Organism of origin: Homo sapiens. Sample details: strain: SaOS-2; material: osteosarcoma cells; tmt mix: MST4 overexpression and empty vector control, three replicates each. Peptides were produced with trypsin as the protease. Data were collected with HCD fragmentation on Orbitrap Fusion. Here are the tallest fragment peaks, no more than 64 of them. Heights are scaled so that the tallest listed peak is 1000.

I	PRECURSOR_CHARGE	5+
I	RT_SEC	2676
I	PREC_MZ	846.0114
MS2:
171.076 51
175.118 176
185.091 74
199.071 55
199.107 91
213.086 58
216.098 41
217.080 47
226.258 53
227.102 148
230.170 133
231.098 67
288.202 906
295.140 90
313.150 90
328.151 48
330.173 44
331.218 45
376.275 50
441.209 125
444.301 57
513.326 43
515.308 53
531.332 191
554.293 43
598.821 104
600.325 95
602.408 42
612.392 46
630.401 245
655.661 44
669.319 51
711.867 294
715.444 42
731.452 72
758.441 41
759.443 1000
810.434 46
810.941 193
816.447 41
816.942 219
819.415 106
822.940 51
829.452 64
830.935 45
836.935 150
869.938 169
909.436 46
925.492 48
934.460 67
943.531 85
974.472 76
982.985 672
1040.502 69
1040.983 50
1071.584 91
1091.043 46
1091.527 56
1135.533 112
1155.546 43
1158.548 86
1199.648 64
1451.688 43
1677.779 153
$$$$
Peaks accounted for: 175.118 y1, 185.091 internal PS, 199.071 internal DT-H2O, 199.107 internal EP-CO, 213.086 internal DP, 216.098 internal SQ, 217.080 internal DT, 227.102 internal EP, 230.170 whole tag, 231.098 internal TE, 288.202 y2, 295.140 internal PSQ-H2O, 313.150 internal PSQ, 328.151 internal PET, 331.218 b1, 441.209 internal PSQQ, 444.301 b2, 513.326 b3-H2O, 531.332 b3, 554.293 internal PSQQL, 598.821 y10++, 602.408 a4, 612.392 b4-H2O, 630.401 b4, 655.661 y17+++, 669.319 internal PSQQLD, 711.867 y12++, 731.452 a5, 759.443 b5, 819.415 y14++, 869.938 y15++, 934.460 y16++, 943.531 b7, 974.472 y17-NH3++, 982.985 y17++, 1040.502 y18++, 1071.584 b8, 1155.546 y20++, 1199.648 b9
Putative peptide: [+229.1629]-TLSVEPSQQLDTASTEETDPETSQPEPNRPSELDLR [99%]
Molecular formula: C173[13C]4H286N47[15N]O71 | Monoisotopic mass: 4225.0349 Da | Share of listed intensity explained: 76% | Protein: Gem-associated protein 5 (GEMIN5, Q8TEQ6) | Residues: 1309-1344 | Protein's organism: Homo sapiens